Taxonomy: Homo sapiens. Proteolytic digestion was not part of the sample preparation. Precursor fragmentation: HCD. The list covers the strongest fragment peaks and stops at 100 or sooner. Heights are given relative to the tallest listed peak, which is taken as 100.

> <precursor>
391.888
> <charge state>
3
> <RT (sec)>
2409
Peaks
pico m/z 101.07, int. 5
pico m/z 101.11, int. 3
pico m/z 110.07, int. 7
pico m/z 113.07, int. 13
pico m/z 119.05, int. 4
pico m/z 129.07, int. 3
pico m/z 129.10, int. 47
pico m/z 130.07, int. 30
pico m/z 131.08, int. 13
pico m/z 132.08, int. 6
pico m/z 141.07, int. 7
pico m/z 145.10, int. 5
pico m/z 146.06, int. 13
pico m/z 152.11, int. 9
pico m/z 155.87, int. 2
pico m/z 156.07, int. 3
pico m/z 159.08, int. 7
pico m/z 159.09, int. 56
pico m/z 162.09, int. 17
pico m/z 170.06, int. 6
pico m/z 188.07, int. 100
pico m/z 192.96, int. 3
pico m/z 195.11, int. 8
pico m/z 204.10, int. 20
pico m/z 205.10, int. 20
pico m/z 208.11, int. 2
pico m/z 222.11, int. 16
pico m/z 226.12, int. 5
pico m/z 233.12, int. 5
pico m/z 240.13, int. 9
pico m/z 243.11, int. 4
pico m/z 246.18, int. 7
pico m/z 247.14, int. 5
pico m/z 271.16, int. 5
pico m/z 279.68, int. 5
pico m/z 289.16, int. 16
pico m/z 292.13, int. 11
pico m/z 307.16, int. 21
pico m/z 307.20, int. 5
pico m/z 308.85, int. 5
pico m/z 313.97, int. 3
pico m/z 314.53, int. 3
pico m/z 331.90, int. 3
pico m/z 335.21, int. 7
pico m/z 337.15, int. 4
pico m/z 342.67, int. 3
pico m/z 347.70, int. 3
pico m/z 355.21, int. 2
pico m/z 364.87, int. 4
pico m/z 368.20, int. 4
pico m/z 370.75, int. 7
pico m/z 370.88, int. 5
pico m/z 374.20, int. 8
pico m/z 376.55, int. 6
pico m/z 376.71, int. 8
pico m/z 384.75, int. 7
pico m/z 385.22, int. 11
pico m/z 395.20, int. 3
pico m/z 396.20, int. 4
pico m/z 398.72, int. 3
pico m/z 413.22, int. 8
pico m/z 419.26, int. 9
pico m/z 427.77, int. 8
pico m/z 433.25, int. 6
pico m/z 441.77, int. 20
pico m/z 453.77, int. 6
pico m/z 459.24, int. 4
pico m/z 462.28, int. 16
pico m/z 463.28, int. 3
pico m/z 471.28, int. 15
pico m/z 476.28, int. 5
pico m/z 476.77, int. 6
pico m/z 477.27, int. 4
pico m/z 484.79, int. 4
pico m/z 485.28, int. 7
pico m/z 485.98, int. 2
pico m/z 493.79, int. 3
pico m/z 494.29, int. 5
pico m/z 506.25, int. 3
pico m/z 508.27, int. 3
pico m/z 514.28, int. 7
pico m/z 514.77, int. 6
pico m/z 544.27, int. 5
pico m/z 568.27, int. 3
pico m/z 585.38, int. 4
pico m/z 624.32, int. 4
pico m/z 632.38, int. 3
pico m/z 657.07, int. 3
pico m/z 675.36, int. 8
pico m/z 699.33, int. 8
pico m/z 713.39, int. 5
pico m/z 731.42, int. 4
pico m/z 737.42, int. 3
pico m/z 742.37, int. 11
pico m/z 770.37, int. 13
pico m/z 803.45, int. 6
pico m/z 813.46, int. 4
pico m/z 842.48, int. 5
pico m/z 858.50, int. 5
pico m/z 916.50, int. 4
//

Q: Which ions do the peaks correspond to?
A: immonium Q (101.07); a1 (101.11); immonium W (159.09); y1 (205.10); b2-NH3 (240.13); y2 (292.13); b6-NH3²⁺ (376.71); b7-NH3²⁺ (433.25); b7²⁺ (441.77); b8-H2O²⁺ (476.28); b8-NH3²⁺ (476.77); b8²⁺ (485.28); y8-NH3²⁺ (514.77); y5 (675.36); y6 (803.45)

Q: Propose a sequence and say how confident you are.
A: KQNKNRISW - 99%

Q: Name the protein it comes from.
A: DNA (cytosine-5)-methyltransferase 1 (DNMT1, P26358), residues 725 to 733.

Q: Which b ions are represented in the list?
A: b7 and b8.

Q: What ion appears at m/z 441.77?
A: Assignment for m/z 441.77: b7²⁺, i.e. the first 7 residues (KQNKNRI), charge 2+.